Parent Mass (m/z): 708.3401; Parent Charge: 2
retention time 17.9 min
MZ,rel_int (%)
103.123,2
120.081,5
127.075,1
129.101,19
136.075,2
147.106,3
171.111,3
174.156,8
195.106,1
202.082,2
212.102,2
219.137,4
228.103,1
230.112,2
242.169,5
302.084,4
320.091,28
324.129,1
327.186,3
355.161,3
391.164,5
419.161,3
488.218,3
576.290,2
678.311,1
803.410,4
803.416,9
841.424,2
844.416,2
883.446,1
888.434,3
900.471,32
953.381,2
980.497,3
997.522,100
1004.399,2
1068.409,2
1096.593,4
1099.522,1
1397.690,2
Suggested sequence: N[Deamidated]GM[Oxidation]VPPPQQFAGR
Posterior probability: 0.90
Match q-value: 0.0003; Neutral mass: 1414.666 Da; Order not shown by the fragments: N1-M3, P7-R13
Peak assignments: 120.081 = imm. F | 302.084 = b3-H2O | 320.091 = b3 | 355.161 = b4-CH4SO | 391.164 = a4 | 419.161 = b4 | 803.416 = y7 | 883.446 = y8-NH3 | 900.471 = y8 | 980.497 = y9-NH3 | 997.522 = y9 | 1096.593 = y10

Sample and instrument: Proteins were cut into peptides with trypsin.